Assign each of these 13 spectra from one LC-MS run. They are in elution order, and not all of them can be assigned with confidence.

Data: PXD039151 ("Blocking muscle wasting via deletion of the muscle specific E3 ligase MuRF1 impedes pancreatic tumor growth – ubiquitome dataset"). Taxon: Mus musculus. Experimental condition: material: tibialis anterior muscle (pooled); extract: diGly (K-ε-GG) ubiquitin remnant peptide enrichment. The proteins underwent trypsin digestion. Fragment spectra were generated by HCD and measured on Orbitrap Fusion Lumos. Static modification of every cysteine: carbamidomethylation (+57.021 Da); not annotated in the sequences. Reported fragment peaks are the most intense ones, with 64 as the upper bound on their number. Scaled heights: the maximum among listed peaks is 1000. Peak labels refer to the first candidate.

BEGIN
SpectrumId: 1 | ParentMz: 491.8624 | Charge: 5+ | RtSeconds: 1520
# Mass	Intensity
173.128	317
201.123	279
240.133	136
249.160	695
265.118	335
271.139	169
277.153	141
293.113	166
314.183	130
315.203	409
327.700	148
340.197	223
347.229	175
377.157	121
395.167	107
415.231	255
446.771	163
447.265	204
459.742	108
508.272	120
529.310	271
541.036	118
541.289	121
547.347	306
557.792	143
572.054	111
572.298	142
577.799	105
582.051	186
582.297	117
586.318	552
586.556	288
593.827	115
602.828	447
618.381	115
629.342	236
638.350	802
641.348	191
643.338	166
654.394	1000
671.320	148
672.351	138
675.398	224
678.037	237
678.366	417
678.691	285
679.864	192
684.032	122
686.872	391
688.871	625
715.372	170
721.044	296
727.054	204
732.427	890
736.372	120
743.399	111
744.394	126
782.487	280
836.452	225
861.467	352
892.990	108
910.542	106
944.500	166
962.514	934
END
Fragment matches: 315.203 is y3 +PAK; 654.394 is y5 +PK(gg); 327.700 is y5++; 782.487 is y6 +K; 910.542 is y7 +Q; 529.310 is y8++ +F; 686.872 is y11++ +SNN; 836.452 is y13++ +GK(gg); 892.990 is y14++ +L; 641.348 is y15+++ +H; 684.032 is y16+++ +Q; 727.054 is y17+++ +E; 277.153 is b2 +LY; 671.320 is b5 +EQH; 201.123 is y2-NH3; 447.265 is y7-NH3++; 678.366 is y11-NH3++; 249.160 is a2; 377.157 is int. EQH-H2O; 395.167 is int. EQH
Candidate: LYEQHLGK(gg)SNNFQKPK(gg)PAK, 85%; else anything else, 15%
Modified residues: a diglycine remnant of ubiquitin on K8 and a diglycine remnant of ubiquitin on K16

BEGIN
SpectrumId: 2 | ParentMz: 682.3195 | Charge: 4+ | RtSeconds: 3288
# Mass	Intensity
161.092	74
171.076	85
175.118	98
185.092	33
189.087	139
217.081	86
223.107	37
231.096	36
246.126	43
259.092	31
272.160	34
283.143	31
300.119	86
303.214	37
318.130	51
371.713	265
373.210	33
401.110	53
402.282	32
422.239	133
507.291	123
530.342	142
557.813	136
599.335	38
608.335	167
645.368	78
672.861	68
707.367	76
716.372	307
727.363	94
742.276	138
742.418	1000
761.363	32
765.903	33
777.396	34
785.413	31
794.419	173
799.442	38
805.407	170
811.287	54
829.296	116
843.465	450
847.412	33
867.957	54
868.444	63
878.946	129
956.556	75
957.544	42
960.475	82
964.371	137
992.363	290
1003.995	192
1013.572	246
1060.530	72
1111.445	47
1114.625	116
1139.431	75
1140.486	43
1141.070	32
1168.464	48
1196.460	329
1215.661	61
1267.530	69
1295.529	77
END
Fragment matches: 175.118 is y1 +R; 303.214 is y2 +K; 402.282 is y3 +V; 530.342 is y4 +Q; 645.368 is y5 +D; 742.418 is y6 +P; 371.713 is y6++; 843.465 is y7 +T; 422.239 is y7++; 956.556 is y8 +L; 1013.572 is y9 +G; 507.291 is y9++; 1114.625 is y10 +T; 557.813 is y10++; 1215.661 is y11 +T; 608.335 is y11++; 672.861 is y12++ +E; 716.372 is y13++ +S; 765.903 is y14++ +V; 794.419 is y15++ +G; 867.957 is y16++ +F; 189.087 is b2 +ST; 318.130 is b3 +E; 742.276 is b6 +E(na)CL; 829.296 is b7 +S; 992.363 is b8 +Y; 1139.431 is b9 +F; 1196.460 is b10 +G; 1295.529 is b11 +V; 599.335 is y11-H2O++; 707.367 is y13-H2O++; 785.413 is y15-H2O++; 171.076 is b2-H2O; 300.119 is b3-H2O; 811.287 is b7-H2O; 161.092 is a2; 964.371 is a8; 1168.464 is a10; 1267.530 is a11; 217.081 is int. SE; 231.096 is int. TE; 272.160 is int. TGL; 373.210 is int. TTGL
Candidate: STEECLSYFGVSETTGLTPDQVKR with a sodium ion in place of a proton (+21.982 Da) (unlocalised), 90%
Protein's organism: Mus musculus

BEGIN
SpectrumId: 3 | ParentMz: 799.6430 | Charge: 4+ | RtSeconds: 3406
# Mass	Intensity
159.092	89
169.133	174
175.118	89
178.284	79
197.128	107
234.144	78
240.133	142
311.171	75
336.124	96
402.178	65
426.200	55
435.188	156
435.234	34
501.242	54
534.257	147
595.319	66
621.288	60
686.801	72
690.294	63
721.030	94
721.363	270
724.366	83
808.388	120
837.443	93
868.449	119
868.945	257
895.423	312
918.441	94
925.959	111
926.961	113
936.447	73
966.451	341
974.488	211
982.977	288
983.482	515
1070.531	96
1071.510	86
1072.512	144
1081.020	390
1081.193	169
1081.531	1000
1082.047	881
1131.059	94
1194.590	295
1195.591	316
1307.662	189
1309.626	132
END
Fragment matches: 175.118 is y1 +R; 595.319 is y4 +YKE; 724.366 is y5 +E; 837.443 is y6 +L; 974.488 is y7 +H; 1194.590 is y9 +GY; 1307.662 is y10 +I; 868.449 is y15++; 925.959 is y16++ +D; 983.482 is y17++ +N(deam); 1081.531 is y19++ +PV; 721.363 is y19+++; 1131.059 is y20++ +V; 336.124 is b3 +STM(ox); 435.188 is b4 +V; 534.257 is b5 +V; 621.288 is b6 +S; 1072.512 is y19-H2O++; 169.133 is int. VP-CO; 197.128 is int. VP; 402.178 is int. SWQ; 501.242 is int. VSWQ; 159.092 is imm(W); 1195.591 is y9 iso1
Candidate: STM(ox)VVSWQVPVN(deam)DGGSQVIGYHLEYKER, 60%; else STM(ox)VVSWQVPVNDGGSQVIGYHLEYKER at M+1, 15%; else STM(ox)VVSWQVPVNDGGSQ(deam)VIGYHLEYKER, 10%; else STM(ox)VVSWQ(deam)VPVNDGGSQVIGYHLEYKER, 5%
Protein's organism: Mus musculus

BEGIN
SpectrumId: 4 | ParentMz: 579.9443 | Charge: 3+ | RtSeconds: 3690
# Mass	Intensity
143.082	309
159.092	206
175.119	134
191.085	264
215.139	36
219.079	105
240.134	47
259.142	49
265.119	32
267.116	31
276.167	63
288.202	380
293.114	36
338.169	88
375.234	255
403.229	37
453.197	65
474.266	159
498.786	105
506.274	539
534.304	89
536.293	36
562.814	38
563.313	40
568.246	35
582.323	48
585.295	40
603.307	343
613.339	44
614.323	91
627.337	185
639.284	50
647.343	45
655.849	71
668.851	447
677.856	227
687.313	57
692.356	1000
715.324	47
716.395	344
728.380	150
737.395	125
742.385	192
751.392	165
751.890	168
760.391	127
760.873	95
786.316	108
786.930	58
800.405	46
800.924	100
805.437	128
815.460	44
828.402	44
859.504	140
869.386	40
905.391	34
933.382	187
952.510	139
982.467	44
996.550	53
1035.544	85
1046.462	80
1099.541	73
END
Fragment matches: 175.119 is y1 +R; 276.167 is y2 +T; 375.234 is y3 +V; 506.274 is y4 +M; 692.356 is y5 +W; 805.437 is y6 +L; 952.510 is y7 +F; 1099.541 is y8 +M(ox); 614.323 is y9++ +K; 219.079 is b2 +SM; 639.284 is b5 +YEK; 786.316 is b6 +M(ox); 933.382 is b7 +F; 1046.462 is b8 +L; 259.142 is y2-NH3; 338.169 is y5-NH3++; 1035.544 is y8-CH4SO; 582.323 is y9-CH4SO++; 869.386 is b7-CH4SO; 982.467 is b8-CH4SO; 191.085 is a2; 905.391 is a7; 265.119 is int. YE-CO; 293.114 is int. YE; 536.293 is int. KM(ox)FL; 568.246 is int. YEKM(ox); 159.092 is imm(W)
Candidate: SMYEKM(ox)FLWMVTR, 90%
Modified residues: oxidation on M6

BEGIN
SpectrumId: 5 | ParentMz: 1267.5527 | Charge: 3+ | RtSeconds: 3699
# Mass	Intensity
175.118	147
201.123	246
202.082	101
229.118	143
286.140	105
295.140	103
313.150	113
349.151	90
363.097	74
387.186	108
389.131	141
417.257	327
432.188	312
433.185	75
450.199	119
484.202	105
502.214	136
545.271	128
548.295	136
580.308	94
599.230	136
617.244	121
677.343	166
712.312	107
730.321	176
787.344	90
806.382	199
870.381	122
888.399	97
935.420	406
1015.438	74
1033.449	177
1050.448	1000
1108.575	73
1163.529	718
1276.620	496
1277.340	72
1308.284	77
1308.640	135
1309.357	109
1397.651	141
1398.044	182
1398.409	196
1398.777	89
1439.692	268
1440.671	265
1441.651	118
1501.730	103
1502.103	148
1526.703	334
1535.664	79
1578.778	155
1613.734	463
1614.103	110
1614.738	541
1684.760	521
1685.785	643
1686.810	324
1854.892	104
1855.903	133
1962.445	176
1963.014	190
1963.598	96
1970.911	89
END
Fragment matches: 175.118 is y1 +R; 417.257 is y2 +K(gg); 548.295 is y3 +M; 677.343 is y4 +E; 806.382 is y5 +E; 935.420 is y6 +E; 1050.448 is y7 +D; 1163.529 is y8 +I; 1276.620 is y9 +L; 1439.692 is y10 +Y; 1526.703 is y11 +S; 1613.734 is y12 +S; 1684.760 is y13 +A; 1854.892 is y15 +GI; 229.118 is b2 +DL; 286.140 is b3 +G; 387.186 is b4 +T; 502.214 is b5 +D; 617.244 is b6 +D; 730.321 is b7 +L; 787.344 is b8 +G; 888.399 is b9 +T; 484.202 is b5-H2O; 599.230 is b6-H2O; 712.312 is b7-H2O; 870.381 is b9-H2O; 1033.449 is b10-H2O; 201.123 is a2; 363.097 is int. SCD; 389.131 is int. GTDD; 1614.738 is y12 iso1; 1855.903 is y15 iso1
Candidate: DLGTDDLGTYSCDVTDTDGIASSYLIDEEEMK(gg)R at M+2, 99%
Modified residues: a diglycine remnant of ubiquitin on K32 | Protein's organism: Mus musculus

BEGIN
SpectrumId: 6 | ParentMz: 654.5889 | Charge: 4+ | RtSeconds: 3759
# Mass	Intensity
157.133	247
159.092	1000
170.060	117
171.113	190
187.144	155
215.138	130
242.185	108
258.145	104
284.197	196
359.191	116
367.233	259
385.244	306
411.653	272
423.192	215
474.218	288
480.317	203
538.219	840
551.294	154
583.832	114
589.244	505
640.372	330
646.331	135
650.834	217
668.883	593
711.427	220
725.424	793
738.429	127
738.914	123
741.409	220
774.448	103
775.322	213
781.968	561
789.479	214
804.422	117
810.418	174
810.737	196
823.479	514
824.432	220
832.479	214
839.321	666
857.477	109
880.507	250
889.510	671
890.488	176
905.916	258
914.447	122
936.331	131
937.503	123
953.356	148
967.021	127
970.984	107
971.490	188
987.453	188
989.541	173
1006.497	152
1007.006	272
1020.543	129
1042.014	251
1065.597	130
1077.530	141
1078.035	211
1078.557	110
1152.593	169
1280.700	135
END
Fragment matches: 738.914 is y11++; 970.984 is y15++; 1006.497 is y16++ +A; 1042.014 is y17++ +A; 1077.530 is y18++ +A; 810.418 is y21+++ +GAF; 157.133 is a2; 971.490 is y15++ iso1; 1007.006 is y16++ iso1; 1078.035 is y18++ iso1
Candidate: AIGAFAAADSFDHKKFFQMVGLK(gg) at M+2, 45%; else anything else, 55%

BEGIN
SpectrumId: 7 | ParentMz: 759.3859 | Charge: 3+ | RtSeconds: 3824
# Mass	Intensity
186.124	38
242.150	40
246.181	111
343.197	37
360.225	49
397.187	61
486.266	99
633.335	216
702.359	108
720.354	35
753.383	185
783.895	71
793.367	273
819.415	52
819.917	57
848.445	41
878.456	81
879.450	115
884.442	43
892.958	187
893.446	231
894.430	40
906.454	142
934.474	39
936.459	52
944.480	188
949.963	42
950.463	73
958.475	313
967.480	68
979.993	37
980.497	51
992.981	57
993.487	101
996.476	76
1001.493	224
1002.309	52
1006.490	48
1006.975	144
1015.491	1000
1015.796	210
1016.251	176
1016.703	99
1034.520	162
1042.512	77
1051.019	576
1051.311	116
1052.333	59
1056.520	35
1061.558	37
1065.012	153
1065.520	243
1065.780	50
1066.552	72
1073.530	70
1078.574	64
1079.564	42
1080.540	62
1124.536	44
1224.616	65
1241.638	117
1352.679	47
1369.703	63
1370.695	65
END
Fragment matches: 246.181 is y2 +VK; 360.225 is y3 +N; 1078.574 is y9; 1241.638 is y10 +Y; 1369.703 is y11 +Q; 486.266 is b4; 633.335 is b5 +F; 793.367 is b6 +C; 397.187 is b6++; 906.454 is b7 +I; 1034.520 is b8 +Q; 783.895 is b12++; 819.415 is b13++ +A; 892.958 is b14++ +F; 958.475 is b15++ +M; 1015.491 is b16++ +N; 1065.012 is b17++ +V; 343.197 is y3-NH3; 848.445 is y7-NH3; 1061.558 is y9-NH3; 1224.616 is y10-NH3; 1352.679 is y11-NH3; 1051.019 is y17-H2O++; 884.442 is b14-NH3++; 949.963 is b15-NH3++; 1006.490 is b16-H2O++; 1006.975 is b16-NH3++; 1056.520 is b17-NH3++; 878.456 is a7; 753.383 is parent-NH3+++; 242.150 is int. IQ; 819.917 is b13++ iso1; 950.463 is b15-NH3++ iso1; 1065.520 is b17++ iso1; 1370.695 is y11 iso1
Candidate: RESIFCIQYNVRAFMNVK at M+1, 99%
Modified residues: only the fixed ones

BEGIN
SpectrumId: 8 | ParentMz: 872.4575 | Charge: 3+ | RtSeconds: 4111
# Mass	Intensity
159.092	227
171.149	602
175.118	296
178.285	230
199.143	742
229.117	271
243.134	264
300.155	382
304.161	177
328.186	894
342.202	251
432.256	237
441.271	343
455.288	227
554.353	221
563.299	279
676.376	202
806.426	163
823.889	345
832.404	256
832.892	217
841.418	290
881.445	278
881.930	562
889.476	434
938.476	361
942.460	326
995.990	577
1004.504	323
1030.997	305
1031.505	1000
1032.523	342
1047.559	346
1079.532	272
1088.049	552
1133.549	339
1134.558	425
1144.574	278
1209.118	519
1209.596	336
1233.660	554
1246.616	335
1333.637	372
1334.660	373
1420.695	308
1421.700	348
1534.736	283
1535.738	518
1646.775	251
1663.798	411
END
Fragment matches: 175.118 is y1 +R; 304.161 is y2 +E; 432.256 is y3 +K; 889.476 is y7; 1004.504 is y8 +D; 1133.549 is y9 +E; 1246.616 is y10 +L; 1333.637 is y11 +S; 1420.695 is y12 +S; 1535.738 is y13 +N(deam); 1663.798 is y14 +Q; 832.404 is y14++; 881.930 is y15++ +V; 938.476 is y16++ +I; 995.990 is y17++ +D; 1031.505 is y18++ +A; 1088.049 is y19++ +L; 1144.574 is y20++ +L; 1209.118 is y21++ +E; 199.143 is b2 +VV; 328.186 is b3 +E; 441.271 is b4 +L; 554.353 is b5 +L; 1646.775 is y14-NH3; 823.889 is y14-NH3++; 1079.532 is y19-NH3++; 171.149 is a2; 229.117 is int. VE; 243.134 is int. EL; 300.155 is int. LAD; 342.202 is int. VEL; 455.288 is int. VELL; 1134.558 is y9 iso1; 1421.700 is y12 iso1
Candidate: VVELLADIVQN(deam)SSLEDSQIEKER, 45%; else VVELLADIVQ(deam)NSSLEDSQIEKER, 45%
Protein's organism: Mus musculus

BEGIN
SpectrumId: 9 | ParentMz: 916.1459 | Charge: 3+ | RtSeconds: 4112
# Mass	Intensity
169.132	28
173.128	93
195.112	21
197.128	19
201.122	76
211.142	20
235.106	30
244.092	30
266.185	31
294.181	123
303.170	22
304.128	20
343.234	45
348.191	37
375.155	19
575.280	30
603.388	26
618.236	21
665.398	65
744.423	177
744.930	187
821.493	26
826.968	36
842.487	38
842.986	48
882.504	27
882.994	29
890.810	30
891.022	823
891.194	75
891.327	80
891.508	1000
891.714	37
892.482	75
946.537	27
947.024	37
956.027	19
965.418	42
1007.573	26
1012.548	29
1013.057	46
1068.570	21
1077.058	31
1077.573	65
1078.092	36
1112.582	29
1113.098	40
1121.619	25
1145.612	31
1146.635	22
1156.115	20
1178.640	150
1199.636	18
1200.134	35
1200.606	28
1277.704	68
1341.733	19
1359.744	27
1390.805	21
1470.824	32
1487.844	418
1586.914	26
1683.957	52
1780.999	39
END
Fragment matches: none
Candidate: unknown

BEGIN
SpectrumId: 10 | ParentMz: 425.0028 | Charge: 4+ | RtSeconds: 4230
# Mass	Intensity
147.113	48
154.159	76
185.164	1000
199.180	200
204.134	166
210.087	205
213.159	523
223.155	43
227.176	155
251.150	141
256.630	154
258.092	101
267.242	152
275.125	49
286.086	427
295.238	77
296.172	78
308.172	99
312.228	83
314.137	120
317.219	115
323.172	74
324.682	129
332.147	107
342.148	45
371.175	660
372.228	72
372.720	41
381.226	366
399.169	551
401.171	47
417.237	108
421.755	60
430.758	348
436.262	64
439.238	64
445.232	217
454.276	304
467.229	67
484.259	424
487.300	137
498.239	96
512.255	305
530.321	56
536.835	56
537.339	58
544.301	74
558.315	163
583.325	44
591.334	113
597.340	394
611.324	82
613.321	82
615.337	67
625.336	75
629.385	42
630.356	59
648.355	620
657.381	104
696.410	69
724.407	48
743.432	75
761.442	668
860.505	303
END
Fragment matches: 147.113 is y1 +K; 204.134 is y2 +G; 317.219 is y3 +L; 454.276 is y4 +H; 591.334 is y5 +H; 296.172 is y5++; 648.355 is y6 +G; 324.682 is y6++; 761.442 is y7 +L; 381.226 is y7++; 860.505 is y8 +V; 430.758 is y8++; 487.300 is y9++ +I; 536.835 is y10++ +V; 227.176 is b2 +LL; 512.255 is b5 +GN(-nh3)M; 625.336 is b6 +I; 724.407 is b7 +V; 199.180 is a2; 484.259 is a5; 597.340 is a6; 696.410 is a7; 286.086 is int. GN(-nh3)M; 308.172 is int. LGH; 312.228 is int. VIV; 332.147 is int. GHH; 342.148 is int. N(-nh3)MI; 399.169 is int. LGN(-nh3)M; 445.232 is int. LGHH; 537.339 is y10++ iso1
Candidate: LLGN(-nh3)MIVIVLGHHLGK, 70%; else anything else, 30%

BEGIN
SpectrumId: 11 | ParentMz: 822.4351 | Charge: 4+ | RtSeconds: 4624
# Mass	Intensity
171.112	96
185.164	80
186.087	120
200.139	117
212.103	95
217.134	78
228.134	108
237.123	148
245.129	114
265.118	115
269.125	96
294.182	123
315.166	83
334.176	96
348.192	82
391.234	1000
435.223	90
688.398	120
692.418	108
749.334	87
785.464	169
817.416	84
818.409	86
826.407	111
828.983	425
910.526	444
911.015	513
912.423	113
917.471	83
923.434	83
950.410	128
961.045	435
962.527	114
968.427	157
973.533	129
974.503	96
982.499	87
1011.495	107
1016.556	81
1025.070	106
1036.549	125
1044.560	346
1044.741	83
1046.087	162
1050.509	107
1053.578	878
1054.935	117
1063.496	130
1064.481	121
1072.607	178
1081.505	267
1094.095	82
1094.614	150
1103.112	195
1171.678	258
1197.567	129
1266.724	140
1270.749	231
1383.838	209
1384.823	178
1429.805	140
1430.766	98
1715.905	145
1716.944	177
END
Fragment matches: 294.182 is y2 +FK; 391.234 is y3 +P; 688.398 is y6 +PTV; 973.533 is y8 +RE; 1072.607 is y9 +V; 1171.678 is y10 +V; 1270.749 is y11 +V; 1383.838 is y12 +L; 692.418 is y12++; 785.464 is y14++ +SV; 828.983 is y15++ +S; 910.526 is y16++ +Y; 961.045 is y17++ +T; 1025.070 is y18++ +Q; 1053.578 is y19++ +G; 1103.112 is y20++ +V; 171.112 is b2 +GL; 334.176 is b3 +Y; 435.223 is b4 +T; 968.427 is b9; 1081.505 is b10 +L; 1016.556 is y18-NH3++; 1044.560 is y19-H2O++; 1094.095 is y20-H2O++; 1094.614 is y20-NH3++; 749.334 is b7-H2O; 950.410 is b9-H2O; 1063.496 is b10-H2O; 1064.481 is b10-NH3; 186.087 is int. GQ; 200.139 is int. NL-CO; 217.134 is int. PF-CO; 228.134 is int. NL; 237.123 is int. YT-CO; 245.129 is int. PF; 265.118 is int. YT; 315.166 is int. SNL
Candidate: GLYTCTASNLVGQTYSSVLVVVREPTVPFK at M+1, 99%
Modified residues: only the fixed ones | Protein's organism: Mus musculus

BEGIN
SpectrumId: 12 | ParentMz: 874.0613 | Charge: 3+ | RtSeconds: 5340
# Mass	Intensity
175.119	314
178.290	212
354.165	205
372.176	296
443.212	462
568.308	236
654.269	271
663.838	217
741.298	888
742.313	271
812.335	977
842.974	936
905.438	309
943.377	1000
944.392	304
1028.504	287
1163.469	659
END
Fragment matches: 175.119 is y1 +R; 654.269 is y5; 741.298 is y6 +S; 812.335 is y7 +A; 943.377 is y8 +M; 1163.469 is y10 +GY; 372.176 is b3 +(fo)-LTE; 443.212 is b4 +A; 1028.504 is b8; 663.838 is b11++ +LQG; 354.165 is b3-H2O
Candidate: (fo)-LTEAFKYFLQGMGYMASSCMTR, 40%; else anything else, 60%

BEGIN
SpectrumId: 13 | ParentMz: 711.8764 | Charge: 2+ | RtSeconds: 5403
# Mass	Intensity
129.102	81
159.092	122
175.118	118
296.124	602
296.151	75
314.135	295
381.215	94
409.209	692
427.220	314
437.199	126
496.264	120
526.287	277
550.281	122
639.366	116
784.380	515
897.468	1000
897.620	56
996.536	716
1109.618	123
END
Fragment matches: 175.118 is y1 +R; 437.199 is y3 +MM; 550.281 is y4 +L; 784.380 is y6 +AY; 897.468 is y7 +I; 996.536 is y8 +V; 1109.618 is y9 +L; 314.135 is b3 +(fo)-SPT; 427.220 is b4 +L; 526.287 is b5 +V; 639.366 is b6 +I; 296.124 is b3-H2O; 409.209 is b4-H2O
Candidate: (fo)-SPTLVIAYLMMR, 90%
Modified residues: formylation on the N-terminus | Protein's organism: Mus musculus